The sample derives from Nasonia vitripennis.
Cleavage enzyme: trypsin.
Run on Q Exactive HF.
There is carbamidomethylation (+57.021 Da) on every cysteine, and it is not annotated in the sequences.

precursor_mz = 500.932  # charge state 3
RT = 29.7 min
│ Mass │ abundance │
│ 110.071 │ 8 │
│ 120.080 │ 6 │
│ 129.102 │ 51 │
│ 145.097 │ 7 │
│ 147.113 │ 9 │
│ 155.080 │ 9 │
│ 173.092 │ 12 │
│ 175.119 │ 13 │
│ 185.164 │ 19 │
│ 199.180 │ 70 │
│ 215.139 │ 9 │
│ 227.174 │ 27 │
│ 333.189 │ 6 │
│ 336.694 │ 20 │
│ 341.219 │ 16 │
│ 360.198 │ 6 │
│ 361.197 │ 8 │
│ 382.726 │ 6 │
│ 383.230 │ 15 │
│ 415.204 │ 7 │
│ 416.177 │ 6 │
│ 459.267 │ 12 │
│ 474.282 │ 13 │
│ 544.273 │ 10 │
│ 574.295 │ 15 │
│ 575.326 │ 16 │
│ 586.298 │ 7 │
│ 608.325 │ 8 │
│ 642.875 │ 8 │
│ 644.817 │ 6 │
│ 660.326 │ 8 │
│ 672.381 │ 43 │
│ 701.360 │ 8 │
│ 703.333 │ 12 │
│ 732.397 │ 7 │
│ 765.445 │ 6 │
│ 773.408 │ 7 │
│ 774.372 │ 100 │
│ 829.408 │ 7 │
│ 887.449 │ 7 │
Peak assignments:
175.119	y1 +R
361.197	y2 +W
474.282	y3 +L
575.326	y4 +T
672.381	y5 +P
336.694	y5(2+)
544.273	y9(2+)
608.325	y10(2+) +K
829.408	b8
415.204	b8(2+)
416.177	int(GDKD)
First choice: ADVKGDKDPTLWR [99%]
Formula: C66H105N19O21; Intensity explained: 24%; Bond coverage: 7 of 12; Neutral mass: 1499.774 Da; Stretches of unproven order: A1-V3, G5-D8
Looks chimeric with: LIAEDVQGR, 2+, precursor 500.77. Ions: b2 227.174, y3 360.198, y4 459.267, y5 574.295, y6 703.333, y7 774.372, y8 887.449